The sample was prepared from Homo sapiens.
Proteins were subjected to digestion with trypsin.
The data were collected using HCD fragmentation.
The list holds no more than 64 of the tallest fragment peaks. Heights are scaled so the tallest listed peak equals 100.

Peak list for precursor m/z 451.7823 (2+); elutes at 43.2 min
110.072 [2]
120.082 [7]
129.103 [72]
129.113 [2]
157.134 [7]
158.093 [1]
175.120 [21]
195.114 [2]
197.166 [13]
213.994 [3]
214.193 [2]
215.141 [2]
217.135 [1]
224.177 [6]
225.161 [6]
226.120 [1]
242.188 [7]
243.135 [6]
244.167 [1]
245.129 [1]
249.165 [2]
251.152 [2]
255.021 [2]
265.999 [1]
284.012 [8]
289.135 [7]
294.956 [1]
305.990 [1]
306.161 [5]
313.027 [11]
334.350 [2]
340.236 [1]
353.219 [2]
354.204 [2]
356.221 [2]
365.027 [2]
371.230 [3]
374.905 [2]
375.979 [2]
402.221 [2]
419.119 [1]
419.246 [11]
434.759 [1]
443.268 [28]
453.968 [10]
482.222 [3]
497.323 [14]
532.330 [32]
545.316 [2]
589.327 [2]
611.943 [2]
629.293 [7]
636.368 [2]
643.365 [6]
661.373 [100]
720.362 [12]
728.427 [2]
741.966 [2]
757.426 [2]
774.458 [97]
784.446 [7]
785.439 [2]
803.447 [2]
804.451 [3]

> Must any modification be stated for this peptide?
No.

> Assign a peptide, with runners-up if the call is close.
KLELIMR
Match probability: 99%

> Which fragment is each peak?
129.113 imm(R) | 158.093 y1-NH3 | 175.120 y1 | 214.193 a2 | 215.141 internal LE-CO | 224.177 b2-H2O | 225.161 b2-NH3 | 242.188 b2 | 243.135 internal LE | 289.135 y2-NH3 | 306.161 y2 | 353.219 b3-H2O | 354.204 b3-NH3 | 356.221 internal LEL | 371.230 b3 | 402.221 y3-NH3 | 419.246 y3 | 443.268 precursor-NH3^2 | 532.330 y4 | 643.365 y5-H2O | 661.373 y5 | 757.426 y6-NH3 | 774.458 y6